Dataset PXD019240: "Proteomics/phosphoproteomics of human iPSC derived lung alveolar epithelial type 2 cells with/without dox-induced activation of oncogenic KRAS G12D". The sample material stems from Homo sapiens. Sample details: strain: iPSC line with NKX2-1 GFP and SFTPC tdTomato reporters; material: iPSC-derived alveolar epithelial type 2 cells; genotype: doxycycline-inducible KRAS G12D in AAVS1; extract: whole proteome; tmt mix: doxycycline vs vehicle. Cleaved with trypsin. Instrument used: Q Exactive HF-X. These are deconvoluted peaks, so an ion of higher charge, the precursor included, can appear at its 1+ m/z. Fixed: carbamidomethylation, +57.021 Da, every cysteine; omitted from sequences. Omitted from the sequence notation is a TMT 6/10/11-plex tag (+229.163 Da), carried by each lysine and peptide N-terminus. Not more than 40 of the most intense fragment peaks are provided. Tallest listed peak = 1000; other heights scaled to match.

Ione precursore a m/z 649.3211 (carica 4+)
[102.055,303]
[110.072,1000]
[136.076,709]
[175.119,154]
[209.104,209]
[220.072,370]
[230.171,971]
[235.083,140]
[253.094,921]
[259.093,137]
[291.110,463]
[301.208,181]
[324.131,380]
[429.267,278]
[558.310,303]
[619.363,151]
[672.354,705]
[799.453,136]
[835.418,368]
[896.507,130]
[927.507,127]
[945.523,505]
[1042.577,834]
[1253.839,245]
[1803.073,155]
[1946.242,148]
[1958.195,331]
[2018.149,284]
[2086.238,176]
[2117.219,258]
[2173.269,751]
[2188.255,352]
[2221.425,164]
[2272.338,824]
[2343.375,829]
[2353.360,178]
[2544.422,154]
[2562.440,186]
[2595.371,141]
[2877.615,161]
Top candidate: AQENYEGSEEVSPPQTKDQ
Posterior probability: 90%
Formula: C104[13C]8H174N26[15N]2O42
Error: +0.1 ppm
Explained intensity: 38%
Cleavages seen: 8 of 18
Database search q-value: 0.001
Protein: Ubiquitin carboxyl-terminal hydrolase 9X (USP9X, Q93008)
Protein positions: 2536-2554
Taxon: Homo sapiens
Neutral mass: 2593.255 Da
Order taken from the database: E6-S12, P14-T16, K17-Q19
Identified fragments:
[102.055,303] "imm E"
[110.072,1000] "?"
[136.076,709] "imm Y"
[175.119,154] "?"
[209.104,209] "?"
[220.072,370] "?"
[230.171,971] "whole tag"
[235.083,140] "?"
[253.094,921] "?"
[259.093,137] "?"
[291.110,463] "?"
[301.208,181] "b1+"
[324.131,380] "?"
[429.267,278] "b2+"
[558.310,303] "b3+"
[619.363,151] "y3+"
[672.354,705] "b4+"
[799.453,136] "int(PQTKD)"
[835.418,368] "b5+"
[896.507,130] "int(PPQTKD)"
[927.507,127] "y6-H2O+"
[945.523,505] "y6+"
[1042.577,834] "y7+"
[1253.839,245] "?"
[1803.073,155] "?"
[1946.242,148] "?"
[1958.195,331] "?"
[2018.149,284] "?"
[2086.238,176] "?"
[2117.219,258] "?"
[2173.269,751] "?"
[2188.255,352] "?"
[2221.425,164] "?"
[2272.338,824] "?"
[2343.375,829] "?"
[2353.360,178] "?"
[2544.422,154] "?"
[2562.440,186] "?"
[2595.371,141] "?"
[2877.615,161] "?"